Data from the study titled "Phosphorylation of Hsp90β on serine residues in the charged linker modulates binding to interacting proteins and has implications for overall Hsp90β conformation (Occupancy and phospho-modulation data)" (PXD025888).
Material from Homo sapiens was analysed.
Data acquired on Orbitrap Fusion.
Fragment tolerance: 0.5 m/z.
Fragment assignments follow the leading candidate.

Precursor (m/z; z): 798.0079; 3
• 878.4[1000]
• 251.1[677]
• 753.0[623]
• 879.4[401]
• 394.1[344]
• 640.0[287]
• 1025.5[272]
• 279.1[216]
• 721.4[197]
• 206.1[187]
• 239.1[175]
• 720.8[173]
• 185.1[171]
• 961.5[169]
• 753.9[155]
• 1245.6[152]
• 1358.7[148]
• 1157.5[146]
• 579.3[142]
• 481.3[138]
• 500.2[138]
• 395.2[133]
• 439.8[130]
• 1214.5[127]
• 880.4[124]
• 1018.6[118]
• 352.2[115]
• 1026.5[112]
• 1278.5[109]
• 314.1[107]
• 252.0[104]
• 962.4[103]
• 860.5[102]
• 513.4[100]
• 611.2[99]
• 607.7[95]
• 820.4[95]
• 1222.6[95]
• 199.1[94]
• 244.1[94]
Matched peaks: y_1 +R(+10) 185.1 | y_2 +E 314.1 | y_4 +SV 500.2 | y_8 878.4 | y_8++ 439.8 | y_9 +M(ox) 1025.5 | y_9++ 513.4 | y_11++ +PV 611.2 | y_12 +G 1278.5 | y_12++ 640.0 | y_14++ +PE 753.0 | b_2 +MF 279.1 | b_3 +D 394.1 | y_8-H2O 860.5 | a_2 251.1 | y_8 iso1 879.4 | y_9 iso1 1026.5
Candidate peptides:
* MFDYTDDPEGPVM(ox)PGSHSVER(+10) (99%)
Modifications: oxidation on M13 and a heavy SILAC label on R21 | Theoretical neutral mass: 2391.0023 Da | Precursor mass error: -0.2 ppm | Share of listed intensity explained: 61% | Backbone bonds with an ion: 10 of 20 | Species: Homo sapiens